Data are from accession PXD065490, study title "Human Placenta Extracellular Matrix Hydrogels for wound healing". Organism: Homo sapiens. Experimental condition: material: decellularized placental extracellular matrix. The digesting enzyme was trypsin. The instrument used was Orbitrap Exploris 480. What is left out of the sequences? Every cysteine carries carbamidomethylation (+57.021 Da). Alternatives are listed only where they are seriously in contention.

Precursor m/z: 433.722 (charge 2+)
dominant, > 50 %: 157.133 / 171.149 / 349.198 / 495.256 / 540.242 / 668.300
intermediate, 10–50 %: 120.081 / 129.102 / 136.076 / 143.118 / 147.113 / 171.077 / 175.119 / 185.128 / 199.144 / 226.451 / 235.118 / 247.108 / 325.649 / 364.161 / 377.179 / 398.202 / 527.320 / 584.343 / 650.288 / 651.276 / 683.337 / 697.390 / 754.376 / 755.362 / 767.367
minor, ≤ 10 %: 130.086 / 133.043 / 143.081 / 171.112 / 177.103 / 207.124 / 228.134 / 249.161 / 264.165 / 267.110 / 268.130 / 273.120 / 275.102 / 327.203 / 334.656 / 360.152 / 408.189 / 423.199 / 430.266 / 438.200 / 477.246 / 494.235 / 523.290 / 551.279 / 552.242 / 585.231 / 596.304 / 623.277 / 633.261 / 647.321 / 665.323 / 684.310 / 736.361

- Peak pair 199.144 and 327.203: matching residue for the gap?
  Gap of 128.059 observed, consistent with residue mass 128.059 for glutamine (Q).

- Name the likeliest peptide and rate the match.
  VVQYSDR
Match confidence: 0.98

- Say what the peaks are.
  175.12 [y1+] | 377.18 [y3+] | 540.24 [y4+] | 668.30 [y5+] | 334.66 [y5++] | 767.37 [y6+] | 199.14 [b2+] | 327.20 [b3+] | 273.12 [y2-NH3+] | 360.15 [y3-NH3+] | 650.29 [y5-H2O+] | 651.28 [y5-NH3+] | 325.65 [y5-H2O++] | 171.15 [a2+] | 136.08 [Y immonium]

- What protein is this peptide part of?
  Collagen alpha-3(VI) chain (COL6A3, P12111), residues 1069 to 1075.

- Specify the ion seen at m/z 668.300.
  The peak at m/z 668.300 is y5+: the last 5 residues (QYSDR), charge 1+.

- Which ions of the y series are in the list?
  y1, y3, y4, y5 and y6.